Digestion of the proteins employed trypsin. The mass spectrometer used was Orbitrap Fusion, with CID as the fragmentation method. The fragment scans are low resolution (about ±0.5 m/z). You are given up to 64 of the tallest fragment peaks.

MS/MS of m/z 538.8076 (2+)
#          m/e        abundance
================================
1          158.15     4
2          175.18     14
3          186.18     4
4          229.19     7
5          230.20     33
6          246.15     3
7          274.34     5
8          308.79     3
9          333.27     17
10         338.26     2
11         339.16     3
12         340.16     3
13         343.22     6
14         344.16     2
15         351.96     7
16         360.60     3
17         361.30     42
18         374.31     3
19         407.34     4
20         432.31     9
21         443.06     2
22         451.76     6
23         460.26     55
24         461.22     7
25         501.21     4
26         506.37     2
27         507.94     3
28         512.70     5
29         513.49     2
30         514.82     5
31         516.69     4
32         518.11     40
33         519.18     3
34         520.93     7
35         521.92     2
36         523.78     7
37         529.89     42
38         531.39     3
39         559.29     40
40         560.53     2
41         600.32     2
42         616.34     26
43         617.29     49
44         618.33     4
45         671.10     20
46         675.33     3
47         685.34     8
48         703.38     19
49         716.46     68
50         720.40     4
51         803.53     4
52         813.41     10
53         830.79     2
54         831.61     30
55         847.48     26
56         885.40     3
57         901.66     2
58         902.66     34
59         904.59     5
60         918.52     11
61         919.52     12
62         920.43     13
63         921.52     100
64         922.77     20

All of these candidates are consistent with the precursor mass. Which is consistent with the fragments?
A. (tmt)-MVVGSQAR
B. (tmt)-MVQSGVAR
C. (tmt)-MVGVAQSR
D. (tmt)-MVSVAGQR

A
In terms of matched b and y ions, the counts are 14 for A, 10 for B, 10 for C and 9 for D.

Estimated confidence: very strong
Annotation: 175.18 = y1, 246.15 = y2, 374.31 = y3, 518.11 = y5, 617.29 = y6, 716.46 = y7, 361.30 = b1, 460.26 = b2, 559.29 = b3, 616.34 = b4, 703.38 = b5, 831.61 = b6, 902.66 = b7, 158.15 = y1-NH3, 229.19 = y2-NH3, 501.21 = y5-NH3, 600.32 = y6-NH3, 685.34 = b5-H2O, 813.41 = b6-H2O, 885.40 = b7-NH3, 333.27 = a1, 432.31 = a2, 531.39 = a3, 529.89 = p-H2O++, 519.18 = y5 iso1, 618.33 = y6 iso1